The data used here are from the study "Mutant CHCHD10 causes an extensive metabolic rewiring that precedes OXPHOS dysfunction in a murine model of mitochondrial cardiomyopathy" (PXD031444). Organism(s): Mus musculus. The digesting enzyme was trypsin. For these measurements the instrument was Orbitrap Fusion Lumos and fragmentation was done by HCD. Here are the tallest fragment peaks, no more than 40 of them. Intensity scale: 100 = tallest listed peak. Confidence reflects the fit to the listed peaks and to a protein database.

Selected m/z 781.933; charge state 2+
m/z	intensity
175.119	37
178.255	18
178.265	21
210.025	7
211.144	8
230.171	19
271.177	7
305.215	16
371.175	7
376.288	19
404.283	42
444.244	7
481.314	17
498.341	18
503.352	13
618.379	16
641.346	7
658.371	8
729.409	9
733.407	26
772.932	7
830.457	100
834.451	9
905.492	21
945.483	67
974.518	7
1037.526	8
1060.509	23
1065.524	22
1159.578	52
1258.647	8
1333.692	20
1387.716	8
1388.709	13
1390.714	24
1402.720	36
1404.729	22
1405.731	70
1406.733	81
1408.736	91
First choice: [TMTpro]-VVDDTAC[Carbamidomethyl]PLLR
Assignment confidence: 0.99
Modified residues: a TMTpro tag on the N-terminus and carbamidomethylation on C7 | Monoisotopic mass: 1561.8459 Da | Matched intensity: 55% | Cleavages seen: 8 of 10 | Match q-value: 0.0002 | Taxon: Mus musculus | Precursor neutral mass: 1561.851 Da | Order taken from the database: P8-L10
Interpreted peaks: y1 at 175.12, int(PL) at 211.14, y2-NH3 at 271.18, whole tag at 305.22, int(C[Carbamidomethyl]PL) at 371.18, a1 at 376.29, b1 at 404.28, y4-NH3 at 481.31, y4 at 498.34, b2 at 503.35, b3 at 618.38, y5-NH3 at 641.35, y5 at 658.37, y6 at 729.41, b4 at 733.41, precursor-H2O²⁺ at 772.93, y7 at 830.46, b5 at 834.45, b6 at 905.49, y8 at 945.48, a7 at 1037.53, y9 at 1060.51, b7 at 1065.52, y10 at 1159.58